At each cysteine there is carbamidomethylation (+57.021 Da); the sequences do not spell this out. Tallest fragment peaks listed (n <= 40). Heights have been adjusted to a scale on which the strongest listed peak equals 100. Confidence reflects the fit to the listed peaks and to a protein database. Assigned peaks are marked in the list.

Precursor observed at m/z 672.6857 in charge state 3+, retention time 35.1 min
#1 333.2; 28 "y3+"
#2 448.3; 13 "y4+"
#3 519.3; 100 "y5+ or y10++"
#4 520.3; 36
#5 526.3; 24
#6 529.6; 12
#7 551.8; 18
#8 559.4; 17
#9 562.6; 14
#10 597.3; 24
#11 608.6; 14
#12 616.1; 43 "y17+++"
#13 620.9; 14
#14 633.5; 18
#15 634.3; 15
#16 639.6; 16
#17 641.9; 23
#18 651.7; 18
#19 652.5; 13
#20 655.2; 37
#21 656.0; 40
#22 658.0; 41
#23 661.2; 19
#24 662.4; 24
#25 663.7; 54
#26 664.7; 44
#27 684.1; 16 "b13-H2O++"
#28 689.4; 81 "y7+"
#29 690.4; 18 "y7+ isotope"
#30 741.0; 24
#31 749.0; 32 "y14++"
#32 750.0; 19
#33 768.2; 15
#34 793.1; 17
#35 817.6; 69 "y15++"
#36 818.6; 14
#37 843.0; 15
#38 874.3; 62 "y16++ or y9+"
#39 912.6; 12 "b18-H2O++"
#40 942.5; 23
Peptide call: VAVIHDKDTYGQGIADSAR (prob. 90%)
Modified residues: none | Calculated monoisotopic mass: 2015.0072 Da | Share of listed intensity explained: 42% | Bond coverage: 6 of 18 | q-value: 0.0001 | Observed mass: 2015.035 Da

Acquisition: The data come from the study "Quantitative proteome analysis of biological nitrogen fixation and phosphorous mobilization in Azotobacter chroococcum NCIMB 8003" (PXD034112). The sample: organism: Azotobacter chroococcum; strain: NCIMB 8003; material: cells. Proteins were proteolysed with trypsin. Data were collected with CID fragmentation on Orbitrap Fusion. Fragment tolerance: 0.5 m/z.